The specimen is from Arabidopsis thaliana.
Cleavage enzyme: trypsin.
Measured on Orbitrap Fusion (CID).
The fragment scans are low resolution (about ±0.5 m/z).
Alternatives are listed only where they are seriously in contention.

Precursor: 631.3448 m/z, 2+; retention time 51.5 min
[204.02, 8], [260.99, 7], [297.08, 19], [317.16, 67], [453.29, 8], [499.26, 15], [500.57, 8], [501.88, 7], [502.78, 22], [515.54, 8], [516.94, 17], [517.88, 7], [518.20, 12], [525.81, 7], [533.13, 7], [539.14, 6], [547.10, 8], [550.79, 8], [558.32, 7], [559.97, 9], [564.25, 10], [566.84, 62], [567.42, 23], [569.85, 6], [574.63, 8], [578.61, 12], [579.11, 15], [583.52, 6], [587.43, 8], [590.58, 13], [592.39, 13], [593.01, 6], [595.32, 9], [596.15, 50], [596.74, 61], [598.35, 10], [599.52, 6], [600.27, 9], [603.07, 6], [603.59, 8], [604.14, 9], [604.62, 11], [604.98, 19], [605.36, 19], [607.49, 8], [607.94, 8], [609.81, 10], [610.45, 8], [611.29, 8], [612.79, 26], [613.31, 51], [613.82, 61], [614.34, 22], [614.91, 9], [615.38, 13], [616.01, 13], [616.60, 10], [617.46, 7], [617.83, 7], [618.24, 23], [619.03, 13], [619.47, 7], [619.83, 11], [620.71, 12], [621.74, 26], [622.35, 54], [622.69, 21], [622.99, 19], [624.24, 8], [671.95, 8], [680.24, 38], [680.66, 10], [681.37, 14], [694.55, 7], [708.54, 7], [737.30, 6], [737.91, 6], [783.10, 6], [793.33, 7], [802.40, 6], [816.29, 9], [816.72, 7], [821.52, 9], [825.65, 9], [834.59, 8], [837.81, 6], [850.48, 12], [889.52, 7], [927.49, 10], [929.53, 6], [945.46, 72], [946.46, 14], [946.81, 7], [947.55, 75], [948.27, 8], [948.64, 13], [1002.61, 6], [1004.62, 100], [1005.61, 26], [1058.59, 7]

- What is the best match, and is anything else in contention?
  (+42.01)-SKGPGLFTDIGK, 99%

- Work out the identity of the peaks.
  m/z 204.02: y2
m/z 297.08: b3-H2O
m/z 317.16: y3
m/z 502.78: y10^2
m/z 564.25: b6-H2O
m/z 566.84: y11^2
m/z 622.35: prec-H2O^2
m/z 680.24: y6
m/z 802.40: a8
m/z 850.48: y8
m/z 927.49: b9-H2O
m/z 929.53: y9-H2O
m/z 945.46: b9
m/z 946.46: b9 13C
m/z 947.55: y9
m/z 1004.62: y10
m/z 1005.61: y10 13C
m/z 1058.59: b10